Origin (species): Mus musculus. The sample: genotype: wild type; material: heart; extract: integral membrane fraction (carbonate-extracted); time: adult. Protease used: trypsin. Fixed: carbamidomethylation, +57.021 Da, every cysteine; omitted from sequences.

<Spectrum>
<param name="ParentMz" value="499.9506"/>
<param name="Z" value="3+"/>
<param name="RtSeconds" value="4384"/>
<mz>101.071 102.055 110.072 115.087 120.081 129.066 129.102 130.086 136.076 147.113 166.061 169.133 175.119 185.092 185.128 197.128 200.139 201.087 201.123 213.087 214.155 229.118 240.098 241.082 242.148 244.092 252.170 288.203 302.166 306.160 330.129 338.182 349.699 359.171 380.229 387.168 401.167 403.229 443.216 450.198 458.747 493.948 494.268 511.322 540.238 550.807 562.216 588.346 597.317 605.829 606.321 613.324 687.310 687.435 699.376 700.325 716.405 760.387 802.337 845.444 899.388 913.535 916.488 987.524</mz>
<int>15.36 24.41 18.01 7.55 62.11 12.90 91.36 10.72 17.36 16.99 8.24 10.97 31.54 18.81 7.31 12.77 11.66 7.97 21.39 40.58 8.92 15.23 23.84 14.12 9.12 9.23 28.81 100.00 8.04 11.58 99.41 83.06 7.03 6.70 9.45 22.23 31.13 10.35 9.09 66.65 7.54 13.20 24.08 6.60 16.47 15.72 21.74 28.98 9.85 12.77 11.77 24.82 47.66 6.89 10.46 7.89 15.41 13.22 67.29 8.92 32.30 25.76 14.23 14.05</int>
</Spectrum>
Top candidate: [+27.9949]-LKQLAAEQGKDIR
Estimated probability: 0.75
Lower-ranked matches: LK[+27.9949]QLAAEQGKDIR - 0.10
The doubt is over which residue is modified.
Protein: Electron transfer flavoprotein-ubiquinone oxidoreductase, mitochondrial (Etfdh, Q921G7)
Position in protein: 86-98
Organism: Mus musculus
Identified fragments under the best match: Q immonium (101.07), E immonium (102.06), y1 (175.12), b2-H2O (252.17), y2 (288.20), y6-H2O++ (349.70), b3-H2O (380.23), y3 (403.23), y8++ (458.75), precursor-H2O+++ (493.95), y9++ (494.27), b4 (511.32), y10++ (550.81), y5 (588.35), b11-NH3++ (597.32), b11++ (605.83), y11-NH3++ (606.32), y6-NH3 (699.38), y6 (716.41), y7 (845.44), y8 (916.49), y9 (987.52)